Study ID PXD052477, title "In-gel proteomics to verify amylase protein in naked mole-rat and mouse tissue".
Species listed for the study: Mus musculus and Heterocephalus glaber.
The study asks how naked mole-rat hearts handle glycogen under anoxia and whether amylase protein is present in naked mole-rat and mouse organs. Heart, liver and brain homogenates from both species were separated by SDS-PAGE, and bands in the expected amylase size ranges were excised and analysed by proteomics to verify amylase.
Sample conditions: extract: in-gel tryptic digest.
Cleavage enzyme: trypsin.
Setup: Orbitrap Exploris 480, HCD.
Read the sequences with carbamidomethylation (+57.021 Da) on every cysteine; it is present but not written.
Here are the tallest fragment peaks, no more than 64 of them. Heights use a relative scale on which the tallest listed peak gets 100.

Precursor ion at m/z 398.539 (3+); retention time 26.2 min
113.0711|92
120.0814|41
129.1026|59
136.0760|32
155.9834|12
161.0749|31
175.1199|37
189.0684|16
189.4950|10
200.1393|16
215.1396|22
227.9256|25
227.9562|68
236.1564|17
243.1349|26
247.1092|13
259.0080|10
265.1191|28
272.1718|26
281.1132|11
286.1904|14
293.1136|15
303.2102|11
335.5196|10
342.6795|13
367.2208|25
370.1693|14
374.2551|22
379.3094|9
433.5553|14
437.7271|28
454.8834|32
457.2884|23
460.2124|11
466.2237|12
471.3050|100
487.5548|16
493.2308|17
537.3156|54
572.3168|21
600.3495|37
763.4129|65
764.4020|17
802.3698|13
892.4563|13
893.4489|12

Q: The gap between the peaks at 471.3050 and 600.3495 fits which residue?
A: Gap: 129.0445 | Match: glutamate (E) | Residue mass: 129.0426

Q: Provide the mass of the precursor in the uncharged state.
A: That works out to 1192.595 Da: (m/z − 1.00728) × 3.

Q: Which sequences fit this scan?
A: GMLEYEPAKR
Estimated confidence: 99%
Competing matches: n/a

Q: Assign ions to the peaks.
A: 175.12 y1, 374.26 y3, 471.31 y4, 236.16 y4(2+), 600.35 y5, 763.41 y6, 892.46 y7, 189.07 b2, 286.19 y2-NH3, 437.73 y7-H2O(2+), 161.07 a2, 136.08 Y immonium